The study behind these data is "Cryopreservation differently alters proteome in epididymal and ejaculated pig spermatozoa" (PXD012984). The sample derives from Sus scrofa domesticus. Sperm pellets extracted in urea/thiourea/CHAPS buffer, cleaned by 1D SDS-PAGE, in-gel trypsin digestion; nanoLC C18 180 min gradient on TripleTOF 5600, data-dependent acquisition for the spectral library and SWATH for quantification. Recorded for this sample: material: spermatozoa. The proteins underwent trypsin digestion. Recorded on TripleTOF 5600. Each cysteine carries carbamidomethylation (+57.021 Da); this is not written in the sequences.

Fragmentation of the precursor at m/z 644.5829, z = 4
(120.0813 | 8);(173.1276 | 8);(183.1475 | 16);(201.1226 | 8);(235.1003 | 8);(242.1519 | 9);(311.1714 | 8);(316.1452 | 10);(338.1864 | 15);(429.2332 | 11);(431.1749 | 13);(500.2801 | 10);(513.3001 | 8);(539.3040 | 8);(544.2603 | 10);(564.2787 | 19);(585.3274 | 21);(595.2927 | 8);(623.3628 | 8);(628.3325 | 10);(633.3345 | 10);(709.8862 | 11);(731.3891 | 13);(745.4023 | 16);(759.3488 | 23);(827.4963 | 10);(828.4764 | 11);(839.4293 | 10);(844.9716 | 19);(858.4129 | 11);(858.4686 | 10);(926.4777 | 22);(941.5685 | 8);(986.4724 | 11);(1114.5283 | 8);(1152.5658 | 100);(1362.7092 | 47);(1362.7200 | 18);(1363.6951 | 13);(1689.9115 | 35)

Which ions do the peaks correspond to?
338.1864 is y(2), 564.2787 is y(4), 839.4293 is y(6), 926.4777 is y(7), 1152.5658 is y(9), 633.3345 is y(10) 2+, 1362.7092 is y(11), 731.3891 is y(12) 2+, 201.1226 is b(2), 316.1452 is b(3), 429.2332 is b(4), 544.2603 is b(5), 759.3488 is b(7), 858.4129 is b(8), 986.4724 is b(9), 1114.5283 is b(10), 173.1276 is a(2), 431.1749 is internal SDID, 120.0813 is imm(F)

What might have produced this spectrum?
ISDIDSQVQQVPLPESFKPEYR
P(correct): 0.99
Next best: none

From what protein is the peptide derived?
Sperm equatorial segment protein 1 (SPESP1, A0A8D1HK53), residues 216 to 237 (shared; other genes: 1).

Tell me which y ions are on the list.
y2, y4, y6, y7, y9, y10, y11 and y12.